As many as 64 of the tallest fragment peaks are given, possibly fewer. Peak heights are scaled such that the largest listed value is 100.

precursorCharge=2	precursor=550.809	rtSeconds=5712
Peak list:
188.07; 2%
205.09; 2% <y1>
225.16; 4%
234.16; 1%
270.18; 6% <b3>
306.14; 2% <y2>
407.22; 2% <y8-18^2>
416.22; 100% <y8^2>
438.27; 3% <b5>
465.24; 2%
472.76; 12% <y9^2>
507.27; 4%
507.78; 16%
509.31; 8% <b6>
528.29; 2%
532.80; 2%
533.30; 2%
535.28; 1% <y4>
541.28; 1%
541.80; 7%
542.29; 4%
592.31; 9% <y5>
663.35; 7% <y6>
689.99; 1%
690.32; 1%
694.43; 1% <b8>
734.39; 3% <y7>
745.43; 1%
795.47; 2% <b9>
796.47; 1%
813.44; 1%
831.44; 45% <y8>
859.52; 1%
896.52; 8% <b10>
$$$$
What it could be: {"VGLPAAGKTTW": "high"}
Calculated monoisotopic mass: 1099.6026 Da
Explained intensity: 80%
Bond coverage: 9 of 10
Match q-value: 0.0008
Source protein: Heterogeneous nuclear ribonucleoprotein U-like protein 1 (HNRNPUL1, Q9BUJ2)

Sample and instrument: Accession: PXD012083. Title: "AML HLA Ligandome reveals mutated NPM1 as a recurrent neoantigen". Sample: Homo sapiens. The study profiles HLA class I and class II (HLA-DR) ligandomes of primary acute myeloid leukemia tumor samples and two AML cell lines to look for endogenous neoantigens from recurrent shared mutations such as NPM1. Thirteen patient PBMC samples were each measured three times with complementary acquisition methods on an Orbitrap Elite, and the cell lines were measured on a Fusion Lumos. The sample: material: peripheral blood mononuclear cells; clinical group: acute myeloid leukemia; extract: HLA-bound peptides (immunoprecipitation). Prep note: protease digestion skipped. Fragmentation method: CID.